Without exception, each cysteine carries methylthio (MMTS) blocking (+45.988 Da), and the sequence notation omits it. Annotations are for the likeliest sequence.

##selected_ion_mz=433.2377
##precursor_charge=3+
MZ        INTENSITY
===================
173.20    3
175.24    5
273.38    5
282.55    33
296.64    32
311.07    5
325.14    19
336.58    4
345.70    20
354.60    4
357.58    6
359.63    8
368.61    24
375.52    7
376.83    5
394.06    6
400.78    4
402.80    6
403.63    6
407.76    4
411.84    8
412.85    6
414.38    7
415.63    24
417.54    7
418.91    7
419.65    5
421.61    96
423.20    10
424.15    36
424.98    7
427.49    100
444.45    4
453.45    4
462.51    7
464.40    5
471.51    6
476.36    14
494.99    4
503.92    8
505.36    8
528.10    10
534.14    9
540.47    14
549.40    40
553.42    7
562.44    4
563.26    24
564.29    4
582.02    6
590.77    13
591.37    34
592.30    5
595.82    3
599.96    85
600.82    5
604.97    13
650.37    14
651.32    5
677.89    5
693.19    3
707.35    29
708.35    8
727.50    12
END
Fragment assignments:
* 175.24 = y1 +R
* 476.36 = y4 +TTV
* 563.26 = y5 +S
* 650.37 = y6 +S
* 707.35 = y7 +G
* 423.20 = y8²⁺ +H
* 549.40 = y10²⁺ +RP
* 599.96 = y11²⁺ +T
* 591.37 = b5
* 296.64 = b5²⁺
* 368.61 = b7²⁺ +GS
* 411.84 = b8²⁺ +S
* 540.47 = y10-H2O²⁺
* 503.92 = b10-H2O²⁺
* 173.20 = a2
* 282.55 = y8³⁺ or y5²⁺
* 427.49 = parent-H2O³⁺
* 564.29 = y5+i
* 592.30 = b5+i
* 651.32 = y6+i
* 708.35 = y7+i
Putative IDs:
  VTRPHGSSTTVR - near certain
Modifications: none
Elemental formula: C53H92N20O18
Monoisotopic mass: 1296.6898 Da
Precursor error: +1.1 ppm
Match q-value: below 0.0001
Residues whose order the peaks leave open: R3-P4, T9-V11

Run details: Sample origin: Bemisia tabaci. Sample details: material: whole adult insects; medium: cotton seedlings. Proteins were proteolysed with trypsin. The mass spectrometer was LTQ Orbitrap Velos. Fragment tolerance: 0.5 m/z.